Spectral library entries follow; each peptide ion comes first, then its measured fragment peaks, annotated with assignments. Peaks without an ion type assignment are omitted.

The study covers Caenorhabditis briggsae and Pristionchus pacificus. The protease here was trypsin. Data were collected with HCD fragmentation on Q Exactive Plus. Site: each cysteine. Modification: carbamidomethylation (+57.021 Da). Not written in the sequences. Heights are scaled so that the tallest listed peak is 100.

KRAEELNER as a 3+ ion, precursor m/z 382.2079
84.045 12 imm. E-H2O
84.082 47 imm. K-NH3
86.097 100 imm. L/I
87.056 8 imm. N
102.056 23 imm. E
112.087 5 imm. R-NH3
175.119 30 y1+
209.606 5 y3++
234.632 24 b4-NH3++
257.635 4 y4-NH3++
268.177 7 b2-NH3+
286.152 6 y2-H2O+
299.154 40 b5-NH3++
304.163 27 y2+
307.666 8 b5++
355.697 7 b6-NH3++
364.207 11 b6++
376.203 12 precursor-H2O+++
376.533 48 precursor-NH3+++
400.194 5 y3-H2O+
401.178 9 y3-NH3+
418.205 96 y3+
468.255 9 b4-NH3+
499.759 6 y8-H2O++
508.759 10 y8++
531.289 31 y4+
597.300 48 b5-NH3+
614.323 13 b5+
660.328 7 y5+
710.383 5 b6-NH3+
Posterior probability: 99%

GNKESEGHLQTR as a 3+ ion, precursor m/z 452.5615
110.072 55 imm. H
155.045 22 b2-NH3+
172.072 25 b2+
175.119 13 y1+
276.167 9 y2+
283.140 18 b3-NH3+
327.687 25 y5++
356.199 45 y6++
395.538 50 y10+++
404.224 42 y3+
420.185 15 b8++
429.207 19 b4+
433.555 18 y11+++
437.212 22 int EGHL
446.555 22 precursor-H2O+++
446.885 100 precursor-NH3+++
464.235 70 y8++
517.310 77 y4+
519.751 60 y9-H2O++
528.758 77 y9++
592.805 39 y10++
711.386 17 y6+
Posterior probability: 99%

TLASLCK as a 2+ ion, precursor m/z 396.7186
60.045 2 imm. S
74.061 10 a1+
84.082 2 imm. K-NH3
86.097 20 imm. L/I
129.103 3 y1-H2O+
130.086 2 y1-NH3+
133.043 5 imm. C(cam)
147.113 5 y1+
157.134 2 int LA-CO
173.129 24 int SL-CO
185.129 2 int LA
187.144 100 a2+
201.123 3 int SL
215.139 23 b2+
254.151 2 int LAS-H2O
272.161 1 int LAS
274.122 1 int LC
286.177 2 b3+
289.133 1 y2-H2O+
307.144 11 y2+
420.228 4 y3+
432.190 1 int ASLC
507.260 8 y4+
560.287 3 y5-H2O+
578.297 42 y5+
691.380 3 y6+
Posterior probability: 99%